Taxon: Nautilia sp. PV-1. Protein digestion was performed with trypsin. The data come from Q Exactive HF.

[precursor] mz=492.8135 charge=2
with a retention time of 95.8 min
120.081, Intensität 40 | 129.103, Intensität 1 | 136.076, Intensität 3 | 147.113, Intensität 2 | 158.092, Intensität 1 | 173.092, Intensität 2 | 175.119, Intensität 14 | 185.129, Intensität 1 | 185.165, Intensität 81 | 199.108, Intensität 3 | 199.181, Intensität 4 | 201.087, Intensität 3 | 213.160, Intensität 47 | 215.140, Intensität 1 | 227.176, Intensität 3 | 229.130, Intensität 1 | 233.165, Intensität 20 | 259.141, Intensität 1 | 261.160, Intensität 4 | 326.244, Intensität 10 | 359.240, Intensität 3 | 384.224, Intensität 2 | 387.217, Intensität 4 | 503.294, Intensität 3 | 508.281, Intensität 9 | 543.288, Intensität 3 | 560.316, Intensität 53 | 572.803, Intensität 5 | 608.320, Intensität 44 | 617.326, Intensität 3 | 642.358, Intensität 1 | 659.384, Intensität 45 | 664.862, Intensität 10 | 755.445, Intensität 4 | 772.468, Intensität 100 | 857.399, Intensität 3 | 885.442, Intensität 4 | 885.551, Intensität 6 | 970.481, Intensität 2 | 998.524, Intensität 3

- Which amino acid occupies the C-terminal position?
  R = arginine.

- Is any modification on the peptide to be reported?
  Nope.

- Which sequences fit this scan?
  VILVGNLTR
Assignment confidence: 0.99

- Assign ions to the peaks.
  158.092 = y1-NH3, 175.119 = y1, 185.165 = a2, 199.181 = int. IL-CO, 213.160 = b2, 215.140 = int. LT, 227.176 = int. IL, 259.141 = y2-NH3, 326.244 = b3, 384.224 = int. LVGN, 503.294 = y4, 543.288 = y5-NH3, 560.316 = y5, 642.358 = y6-NH3, 659.384 = y6, 755.445 = y7-NH3, 772.468 = y7, 885.551 = y8

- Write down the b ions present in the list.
  b2 and b3.

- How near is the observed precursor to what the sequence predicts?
  Calculated m/z 492.8137 implies an error of -0.3 ppm.

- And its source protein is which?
  Single-stranded DNA-binding protein (ssb, B9L5W8, Nautilia profundicola), residues 5 to 13.